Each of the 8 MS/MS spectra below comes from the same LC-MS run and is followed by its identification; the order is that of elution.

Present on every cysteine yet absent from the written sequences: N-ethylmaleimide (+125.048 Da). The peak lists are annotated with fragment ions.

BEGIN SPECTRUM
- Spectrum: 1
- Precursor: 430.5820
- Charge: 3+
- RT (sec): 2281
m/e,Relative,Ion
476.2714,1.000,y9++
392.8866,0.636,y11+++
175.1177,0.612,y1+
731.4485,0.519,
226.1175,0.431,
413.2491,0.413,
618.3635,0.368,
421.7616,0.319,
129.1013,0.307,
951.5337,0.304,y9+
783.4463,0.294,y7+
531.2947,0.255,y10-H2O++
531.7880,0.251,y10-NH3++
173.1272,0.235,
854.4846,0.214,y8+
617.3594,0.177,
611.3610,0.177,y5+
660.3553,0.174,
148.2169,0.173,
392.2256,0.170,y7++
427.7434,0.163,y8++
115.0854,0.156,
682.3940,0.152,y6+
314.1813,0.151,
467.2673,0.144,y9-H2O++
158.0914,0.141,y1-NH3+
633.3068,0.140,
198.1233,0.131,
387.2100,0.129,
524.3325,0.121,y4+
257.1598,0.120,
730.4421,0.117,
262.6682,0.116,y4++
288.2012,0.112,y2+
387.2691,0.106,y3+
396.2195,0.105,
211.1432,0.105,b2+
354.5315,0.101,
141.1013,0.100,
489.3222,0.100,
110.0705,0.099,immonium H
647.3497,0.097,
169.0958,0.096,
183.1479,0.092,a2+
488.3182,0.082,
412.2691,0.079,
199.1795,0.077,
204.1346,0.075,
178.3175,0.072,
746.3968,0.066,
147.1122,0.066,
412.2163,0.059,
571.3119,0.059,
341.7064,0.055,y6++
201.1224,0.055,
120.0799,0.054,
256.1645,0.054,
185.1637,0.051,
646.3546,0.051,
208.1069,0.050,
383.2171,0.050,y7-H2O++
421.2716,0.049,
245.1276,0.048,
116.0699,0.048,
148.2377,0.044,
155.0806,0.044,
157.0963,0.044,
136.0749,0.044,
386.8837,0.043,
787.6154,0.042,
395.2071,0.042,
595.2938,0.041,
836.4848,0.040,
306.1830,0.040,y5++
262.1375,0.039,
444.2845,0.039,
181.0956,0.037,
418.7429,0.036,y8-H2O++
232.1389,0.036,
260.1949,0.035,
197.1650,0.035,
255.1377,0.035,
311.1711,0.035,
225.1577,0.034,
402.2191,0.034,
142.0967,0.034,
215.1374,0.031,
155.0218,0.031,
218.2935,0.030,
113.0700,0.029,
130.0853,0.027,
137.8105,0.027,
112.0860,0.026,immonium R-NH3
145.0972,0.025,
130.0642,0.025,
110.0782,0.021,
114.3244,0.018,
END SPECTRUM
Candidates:
#1 LPQPATASHVLR (99%)

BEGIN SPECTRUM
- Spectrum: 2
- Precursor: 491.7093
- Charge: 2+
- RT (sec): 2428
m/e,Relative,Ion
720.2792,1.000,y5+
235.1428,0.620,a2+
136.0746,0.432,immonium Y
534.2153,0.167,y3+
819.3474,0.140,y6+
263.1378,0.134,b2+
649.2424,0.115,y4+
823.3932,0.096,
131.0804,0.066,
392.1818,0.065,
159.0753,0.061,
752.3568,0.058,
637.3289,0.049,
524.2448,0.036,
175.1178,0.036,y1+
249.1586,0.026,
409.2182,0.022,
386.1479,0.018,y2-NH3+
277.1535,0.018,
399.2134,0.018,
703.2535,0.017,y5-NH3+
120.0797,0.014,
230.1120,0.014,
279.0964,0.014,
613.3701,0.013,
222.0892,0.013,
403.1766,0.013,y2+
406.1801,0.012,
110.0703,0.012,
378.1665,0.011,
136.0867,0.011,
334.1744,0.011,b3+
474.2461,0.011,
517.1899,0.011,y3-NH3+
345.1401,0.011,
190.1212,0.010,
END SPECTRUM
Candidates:
#1 YVADMCR (99%)

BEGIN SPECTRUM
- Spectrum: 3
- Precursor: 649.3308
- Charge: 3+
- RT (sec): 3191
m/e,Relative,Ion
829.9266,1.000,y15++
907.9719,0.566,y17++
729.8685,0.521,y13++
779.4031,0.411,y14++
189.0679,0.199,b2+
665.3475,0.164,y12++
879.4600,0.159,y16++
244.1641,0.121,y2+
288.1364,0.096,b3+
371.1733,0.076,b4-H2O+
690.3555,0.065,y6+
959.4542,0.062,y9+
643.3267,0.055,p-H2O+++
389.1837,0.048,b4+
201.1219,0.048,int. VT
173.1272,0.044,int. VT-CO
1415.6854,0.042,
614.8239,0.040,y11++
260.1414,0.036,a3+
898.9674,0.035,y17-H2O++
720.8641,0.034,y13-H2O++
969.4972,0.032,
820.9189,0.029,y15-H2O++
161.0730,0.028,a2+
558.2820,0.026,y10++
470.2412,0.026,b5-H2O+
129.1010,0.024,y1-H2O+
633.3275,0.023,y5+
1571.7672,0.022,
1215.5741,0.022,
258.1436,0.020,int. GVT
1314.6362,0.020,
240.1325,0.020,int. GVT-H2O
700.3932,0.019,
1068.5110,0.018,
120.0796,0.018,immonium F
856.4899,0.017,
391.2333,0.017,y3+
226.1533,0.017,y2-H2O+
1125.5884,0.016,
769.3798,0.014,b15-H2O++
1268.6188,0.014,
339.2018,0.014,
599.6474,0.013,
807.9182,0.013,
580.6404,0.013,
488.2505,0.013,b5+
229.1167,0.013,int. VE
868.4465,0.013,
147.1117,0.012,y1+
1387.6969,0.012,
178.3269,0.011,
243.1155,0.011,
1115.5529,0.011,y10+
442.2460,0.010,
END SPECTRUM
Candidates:
#1 MGVTVETIRPGDGQNFPK (99%)

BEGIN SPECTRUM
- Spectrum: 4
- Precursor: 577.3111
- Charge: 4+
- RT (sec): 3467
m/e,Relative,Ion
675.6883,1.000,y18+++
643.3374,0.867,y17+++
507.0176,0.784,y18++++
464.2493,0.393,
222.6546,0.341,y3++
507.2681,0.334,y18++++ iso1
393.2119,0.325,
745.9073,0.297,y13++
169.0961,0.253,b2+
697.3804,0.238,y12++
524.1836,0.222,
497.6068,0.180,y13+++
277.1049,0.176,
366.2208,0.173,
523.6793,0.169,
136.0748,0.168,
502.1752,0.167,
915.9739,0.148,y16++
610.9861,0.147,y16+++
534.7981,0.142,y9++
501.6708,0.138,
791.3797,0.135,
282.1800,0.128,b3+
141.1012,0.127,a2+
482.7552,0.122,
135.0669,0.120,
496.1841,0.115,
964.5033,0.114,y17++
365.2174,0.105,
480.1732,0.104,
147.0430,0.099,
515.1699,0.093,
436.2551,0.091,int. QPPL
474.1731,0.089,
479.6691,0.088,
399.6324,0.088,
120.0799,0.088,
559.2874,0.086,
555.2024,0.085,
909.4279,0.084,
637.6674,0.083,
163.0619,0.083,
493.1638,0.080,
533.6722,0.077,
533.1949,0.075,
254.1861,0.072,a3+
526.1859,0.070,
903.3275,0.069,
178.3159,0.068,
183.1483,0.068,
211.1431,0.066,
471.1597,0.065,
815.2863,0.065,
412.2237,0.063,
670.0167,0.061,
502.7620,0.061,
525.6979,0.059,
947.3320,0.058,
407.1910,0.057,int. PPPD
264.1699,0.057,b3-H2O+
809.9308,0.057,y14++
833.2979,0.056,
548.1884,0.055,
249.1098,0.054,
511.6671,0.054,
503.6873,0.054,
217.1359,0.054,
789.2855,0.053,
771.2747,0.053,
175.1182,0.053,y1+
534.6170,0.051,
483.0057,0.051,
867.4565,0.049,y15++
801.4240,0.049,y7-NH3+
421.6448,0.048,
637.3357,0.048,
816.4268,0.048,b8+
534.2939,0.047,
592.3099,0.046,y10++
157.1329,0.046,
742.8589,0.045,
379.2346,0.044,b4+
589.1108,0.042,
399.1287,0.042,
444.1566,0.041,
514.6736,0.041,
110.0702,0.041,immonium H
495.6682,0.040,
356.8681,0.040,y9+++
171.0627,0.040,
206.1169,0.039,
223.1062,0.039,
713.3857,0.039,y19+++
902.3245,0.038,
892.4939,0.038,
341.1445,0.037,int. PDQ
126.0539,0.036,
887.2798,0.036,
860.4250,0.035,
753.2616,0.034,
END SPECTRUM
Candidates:
#1 APLPPPDQPPLDHLSTADLRR (99%)

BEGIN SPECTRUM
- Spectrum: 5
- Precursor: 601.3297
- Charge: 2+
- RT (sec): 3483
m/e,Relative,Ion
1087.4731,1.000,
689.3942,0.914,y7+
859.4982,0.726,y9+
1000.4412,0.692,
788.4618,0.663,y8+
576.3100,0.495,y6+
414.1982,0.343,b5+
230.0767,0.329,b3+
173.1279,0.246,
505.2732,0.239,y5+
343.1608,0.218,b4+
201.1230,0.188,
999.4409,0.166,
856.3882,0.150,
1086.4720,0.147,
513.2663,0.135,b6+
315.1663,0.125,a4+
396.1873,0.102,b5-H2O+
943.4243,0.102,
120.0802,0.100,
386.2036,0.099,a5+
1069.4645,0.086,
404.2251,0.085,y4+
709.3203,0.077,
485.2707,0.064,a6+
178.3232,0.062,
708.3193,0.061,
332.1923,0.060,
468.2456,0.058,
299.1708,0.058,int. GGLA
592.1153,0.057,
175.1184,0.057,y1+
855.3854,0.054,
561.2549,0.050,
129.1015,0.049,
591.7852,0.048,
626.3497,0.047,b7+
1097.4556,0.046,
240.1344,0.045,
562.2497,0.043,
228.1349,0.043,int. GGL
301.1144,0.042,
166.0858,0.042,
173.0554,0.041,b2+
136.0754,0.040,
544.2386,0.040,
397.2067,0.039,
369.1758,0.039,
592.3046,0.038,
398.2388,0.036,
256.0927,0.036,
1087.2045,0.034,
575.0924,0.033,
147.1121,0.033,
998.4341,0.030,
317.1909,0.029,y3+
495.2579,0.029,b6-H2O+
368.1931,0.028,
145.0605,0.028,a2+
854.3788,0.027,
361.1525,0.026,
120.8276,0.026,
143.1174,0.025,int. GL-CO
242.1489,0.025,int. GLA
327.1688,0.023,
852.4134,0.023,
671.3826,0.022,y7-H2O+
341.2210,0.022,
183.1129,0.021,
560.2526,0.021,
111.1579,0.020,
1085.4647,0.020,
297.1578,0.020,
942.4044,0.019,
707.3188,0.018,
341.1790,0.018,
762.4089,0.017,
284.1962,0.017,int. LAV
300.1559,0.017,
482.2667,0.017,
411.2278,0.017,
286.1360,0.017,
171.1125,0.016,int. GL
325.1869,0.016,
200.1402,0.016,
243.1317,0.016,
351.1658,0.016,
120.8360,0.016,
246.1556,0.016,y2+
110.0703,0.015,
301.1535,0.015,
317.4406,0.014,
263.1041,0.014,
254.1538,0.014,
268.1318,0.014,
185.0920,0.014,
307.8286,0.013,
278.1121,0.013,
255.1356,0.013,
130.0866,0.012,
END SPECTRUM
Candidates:
#1 DGGLAVLATSAAR (99%)
Another precursor seems to contribute: ISGSFFCGQK (2+), giving y1+ (147.1121); b2+ (201.1230); y3+ (332.1923); y4+ (560.2526); y5+ (707.3188); y8+ (998.4341); y9+ (1085.4647)

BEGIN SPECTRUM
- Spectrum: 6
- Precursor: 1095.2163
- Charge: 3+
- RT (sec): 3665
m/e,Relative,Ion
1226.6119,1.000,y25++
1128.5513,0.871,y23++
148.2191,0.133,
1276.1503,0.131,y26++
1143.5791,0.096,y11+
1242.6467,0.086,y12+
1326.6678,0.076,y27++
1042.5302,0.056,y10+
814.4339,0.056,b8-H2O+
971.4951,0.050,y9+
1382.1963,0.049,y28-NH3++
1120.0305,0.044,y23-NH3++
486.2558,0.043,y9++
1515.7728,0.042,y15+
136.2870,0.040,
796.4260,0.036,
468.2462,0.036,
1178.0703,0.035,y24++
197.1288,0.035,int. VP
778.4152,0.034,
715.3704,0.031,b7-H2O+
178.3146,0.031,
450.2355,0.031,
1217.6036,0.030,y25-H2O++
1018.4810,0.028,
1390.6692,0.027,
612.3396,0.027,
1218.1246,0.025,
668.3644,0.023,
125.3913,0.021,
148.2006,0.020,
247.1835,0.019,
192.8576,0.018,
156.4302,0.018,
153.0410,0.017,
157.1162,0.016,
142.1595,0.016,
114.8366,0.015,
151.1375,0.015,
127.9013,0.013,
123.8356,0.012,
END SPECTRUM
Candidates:
#1 TTTSLQTVPVPGDAGQNTSSVVTASSLSGEHVR (90%)

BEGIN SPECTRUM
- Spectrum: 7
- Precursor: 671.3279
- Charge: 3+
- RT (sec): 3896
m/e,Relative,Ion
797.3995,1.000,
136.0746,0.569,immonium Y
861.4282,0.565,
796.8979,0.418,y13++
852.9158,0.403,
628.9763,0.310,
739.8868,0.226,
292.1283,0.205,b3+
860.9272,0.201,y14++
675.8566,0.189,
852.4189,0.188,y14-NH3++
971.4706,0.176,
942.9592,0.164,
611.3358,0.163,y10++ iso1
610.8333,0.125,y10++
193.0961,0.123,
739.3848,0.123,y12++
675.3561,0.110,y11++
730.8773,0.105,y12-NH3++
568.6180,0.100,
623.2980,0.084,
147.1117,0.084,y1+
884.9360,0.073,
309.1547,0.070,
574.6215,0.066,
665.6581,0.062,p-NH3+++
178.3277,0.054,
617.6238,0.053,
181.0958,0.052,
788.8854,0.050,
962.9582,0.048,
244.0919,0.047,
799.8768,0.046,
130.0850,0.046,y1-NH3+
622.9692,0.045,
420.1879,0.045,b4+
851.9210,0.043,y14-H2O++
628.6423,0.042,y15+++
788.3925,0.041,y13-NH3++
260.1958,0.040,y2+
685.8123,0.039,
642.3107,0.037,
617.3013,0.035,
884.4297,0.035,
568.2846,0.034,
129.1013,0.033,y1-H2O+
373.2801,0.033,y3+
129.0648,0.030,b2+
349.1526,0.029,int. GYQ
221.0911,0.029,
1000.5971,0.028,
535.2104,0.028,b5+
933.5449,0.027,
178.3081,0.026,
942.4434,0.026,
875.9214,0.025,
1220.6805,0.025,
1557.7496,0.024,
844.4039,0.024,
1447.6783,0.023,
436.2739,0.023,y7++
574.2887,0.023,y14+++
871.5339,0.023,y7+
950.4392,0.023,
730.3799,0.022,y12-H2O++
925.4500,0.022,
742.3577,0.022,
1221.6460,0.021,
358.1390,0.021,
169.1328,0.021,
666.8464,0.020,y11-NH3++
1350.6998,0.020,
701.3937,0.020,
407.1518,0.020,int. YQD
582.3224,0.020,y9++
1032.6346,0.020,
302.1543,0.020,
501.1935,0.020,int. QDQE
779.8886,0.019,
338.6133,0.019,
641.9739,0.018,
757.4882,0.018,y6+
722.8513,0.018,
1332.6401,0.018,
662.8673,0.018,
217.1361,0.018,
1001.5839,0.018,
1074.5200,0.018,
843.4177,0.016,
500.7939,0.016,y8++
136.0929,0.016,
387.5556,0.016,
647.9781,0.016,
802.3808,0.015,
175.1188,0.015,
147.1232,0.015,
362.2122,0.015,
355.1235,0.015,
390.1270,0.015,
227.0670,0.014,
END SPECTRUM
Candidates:
#1 AGYQDQEGYENLRDLLK (99%)

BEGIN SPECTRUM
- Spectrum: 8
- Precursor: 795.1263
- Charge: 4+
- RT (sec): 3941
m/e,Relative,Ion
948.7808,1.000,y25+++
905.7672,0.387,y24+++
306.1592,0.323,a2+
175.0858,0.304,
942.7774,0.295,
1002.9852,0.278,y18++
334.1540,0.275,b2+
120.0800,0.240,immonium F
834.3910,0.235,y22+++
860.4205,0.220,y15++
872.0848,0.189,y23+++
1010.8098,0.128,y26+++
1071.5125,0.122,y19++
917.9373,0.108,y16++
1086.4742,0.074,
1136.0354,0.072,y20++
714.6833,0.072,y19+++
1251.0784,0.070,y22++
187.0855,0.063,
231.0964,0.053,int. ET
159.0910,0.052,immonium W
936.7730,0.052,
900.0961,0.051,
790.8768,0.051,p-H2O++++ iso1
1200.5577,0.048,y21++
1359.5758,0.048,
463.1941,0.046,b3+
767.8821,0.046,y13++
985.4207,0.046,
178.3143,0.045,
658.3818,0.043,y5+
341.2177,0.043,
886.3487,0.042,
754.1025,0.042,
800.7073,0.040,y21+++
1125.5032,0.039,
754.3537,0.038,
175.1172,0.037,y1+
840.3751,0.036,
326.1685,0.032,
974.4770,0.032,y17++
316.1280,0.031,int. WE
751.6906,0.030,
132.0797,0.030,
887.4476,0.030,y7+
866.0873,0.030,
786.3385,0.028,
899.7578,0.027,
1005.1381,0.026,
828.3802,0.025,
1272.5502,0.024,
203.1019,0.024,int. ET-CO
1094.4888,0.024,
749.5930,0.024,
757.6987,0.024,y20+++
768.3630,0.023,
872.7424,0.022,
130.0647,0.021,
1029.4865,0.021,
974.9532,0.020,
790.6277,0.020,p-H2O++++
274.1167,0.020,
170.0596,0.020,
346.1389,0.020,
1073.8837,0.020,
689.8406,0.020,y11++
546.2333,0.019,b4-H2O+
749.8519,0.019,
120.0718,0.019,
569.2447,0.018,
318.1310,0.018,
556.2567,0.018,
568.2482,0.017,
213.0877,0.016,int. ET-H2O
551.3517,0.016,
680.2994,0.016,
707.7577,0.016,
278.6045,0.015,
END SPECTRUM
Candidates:
#1 FWETITEEHGIDGQGVYRGDNDLQLER (99%)

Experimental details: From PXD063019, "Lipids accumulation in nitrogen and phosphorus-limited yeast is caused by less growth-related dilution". Species listed for the study: Yarrowia lipolytica and Rhodotorula toruloides. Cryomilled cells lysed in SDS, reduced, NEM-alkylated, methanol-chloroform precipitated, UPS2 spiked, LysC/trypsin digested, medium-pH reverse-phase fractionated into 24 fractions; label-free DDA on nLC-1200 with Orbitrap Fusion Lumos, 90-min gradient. Peptides were produced with trypsin as the protease. Fragment ions were generated by HCD.